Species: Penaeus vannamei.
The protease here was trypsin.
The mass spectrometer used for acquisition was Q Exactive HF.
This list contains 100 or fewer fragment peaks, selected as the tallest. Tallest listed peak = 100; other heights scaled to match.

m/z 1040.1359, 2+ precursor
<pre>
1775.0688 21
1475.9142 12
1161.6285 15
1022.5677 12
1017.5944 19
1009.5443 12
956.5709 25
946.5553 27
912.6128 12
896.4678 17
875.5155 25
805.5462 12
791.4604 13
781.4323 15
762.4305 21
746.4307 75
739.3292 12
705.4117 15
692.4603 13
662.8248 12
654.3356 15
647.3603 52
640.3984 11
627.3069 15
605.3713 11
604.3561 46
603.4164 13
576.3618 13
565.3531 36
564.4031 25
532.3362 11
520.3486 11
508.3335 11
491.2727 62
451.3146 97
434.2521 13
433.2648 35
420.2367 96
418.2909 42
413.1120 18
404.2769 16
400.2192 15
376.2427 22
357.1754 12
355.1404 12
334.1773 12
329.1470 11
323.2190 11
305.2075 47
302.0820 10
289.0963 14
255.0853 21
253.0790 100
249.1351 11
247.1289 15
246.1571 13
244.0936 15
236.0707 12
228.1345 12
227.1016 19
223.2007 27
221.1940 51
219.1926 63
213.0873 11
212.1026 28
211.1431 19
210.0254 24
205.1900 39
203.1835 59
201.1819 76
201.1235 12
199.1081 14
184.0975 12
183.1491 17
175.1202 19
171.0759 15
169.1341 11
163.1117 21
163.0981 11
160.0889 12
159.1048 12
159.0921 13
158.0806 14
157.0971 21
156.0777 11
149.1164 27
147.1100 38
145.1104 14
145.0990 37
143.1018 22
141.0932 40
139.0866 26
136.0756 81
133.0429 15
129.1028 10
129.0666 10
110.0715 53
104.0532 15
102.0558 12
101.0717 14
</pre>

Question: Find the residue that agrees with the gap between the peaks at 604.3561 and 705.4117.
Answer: The gap comes to 101.0556. The residue that fits is threonine (T), residue mass 101.0477.

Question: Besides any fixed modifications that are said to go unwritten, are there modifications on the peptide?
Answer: Yes: an iTRAQ 8-plex tag on the N-terminus and an iTRAQ 8-plex tag on K15.

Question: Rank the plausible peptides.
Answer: [iTRAQ8plex]-DAITGLAAGSILQLK[iTRAQ8plex]
Confidence: 0.99
Next best: -

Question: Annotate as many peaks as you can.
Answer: immonium Q 101.0717, b1+ 420.2367, y1+ 451.3146, b2+ 491.2727, y2+ 564.4031, a3+ 576.3618, b3+ 604.3561, y3+ 692.4603, b4+ 705.4117, b5+ 762.4305, y4+ 805.5462, b6+ 875.5155, b7+ 946.5553, b8+ 1017.5944, b10+ 1161.6285, y12+ 1475.9142

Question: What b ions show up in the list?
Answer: b1, b2, b3, b4, b5, b6, b7, b8 and b10.

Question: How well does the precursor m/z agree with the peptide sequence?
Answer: The error is +0.6 ppm relative to the theoretical m/z of 1040.1353.

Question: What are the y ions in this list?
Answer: y1, y2, y3, y4 and y12.

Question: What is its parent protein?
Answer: Oplophorus-luciferin 2-monooxygenase non-catalytic subunit (C7M84_006062, A0A423TG08), residues 271 to 285.